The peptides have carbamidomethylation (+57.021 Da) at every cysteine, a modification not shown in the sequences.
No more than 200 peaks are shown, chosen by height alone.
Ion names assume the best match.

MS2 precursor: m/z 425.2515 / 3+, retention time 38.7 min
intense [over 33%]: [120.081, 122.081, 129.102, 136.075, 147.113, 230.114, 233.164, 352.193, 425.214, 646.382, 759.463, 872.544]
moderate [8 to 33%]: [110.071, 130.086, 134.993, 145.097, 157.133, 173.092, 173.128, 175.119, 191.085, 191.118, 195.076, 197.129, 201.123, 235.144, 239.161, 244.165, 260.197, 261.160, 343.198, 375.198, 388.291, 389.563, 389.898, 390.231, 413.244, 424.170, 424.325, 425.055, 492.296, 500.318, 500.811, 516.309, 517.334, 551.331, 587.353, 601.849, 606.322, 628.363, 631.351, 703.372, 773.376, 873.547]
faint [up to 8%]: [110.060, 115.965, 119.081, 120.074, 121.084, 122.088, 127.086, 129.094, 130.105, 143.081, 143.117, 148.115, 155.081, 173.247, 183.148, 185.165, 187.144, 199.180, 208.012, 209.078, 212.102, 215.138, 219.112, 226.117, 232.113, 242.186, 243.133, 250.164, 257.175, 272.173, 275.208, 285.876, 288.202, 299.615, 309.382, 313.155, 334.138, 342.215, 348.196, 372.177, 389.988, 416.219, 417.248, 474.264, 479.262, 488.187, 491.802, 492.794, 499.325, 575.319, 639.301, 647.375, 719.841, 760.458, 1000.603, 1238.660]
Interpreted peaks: 147.113 y1 +K; 275.208 y2 +K; 388.291 y3 +L; 517.334 y4 +E; 646.382 y5 +E; 759.463 y6 +L; 872.544 y7 +I; 1000.603 y8 +Q; 500.811 y8^2; 551.331 y9^2 +T; 601.849 y10^2 +T; 173.092 b2 +AT; 628.363 b6; 129.102 y1-H2O; 130.086 y1-NH3; 499.325 y4-H2O; 250.164 y4-H2O^2; 491.802 y8-H2O^2; 492.296 y8-NH3^2; 155.081 b2-H2O; 145.097 a2; 343.198 internal-TQI; 372.177 internal-LEE; 130.105 y1-H2O iso1; 148.115 y1 iso1; 492.794 y8-NH3^2 iso1; 873.547 y7 iso1
Rank 1: ATTQILEELKK (confidence 99%)
Molecular formula: C56H100N14O19 | Mass error: +2.9 ppm | Share of listed intensity explained: 36% | Protein: Centromere protein F (CENPF, P49454) | Protein positions: 2762-2772 | Observed mass: 1272.733 Da | Residues the ladder does not order: none

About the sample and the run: Taxonomy: Homo sapiens. The proteins were cleaved with trypsin. The fragments were produced by HCD.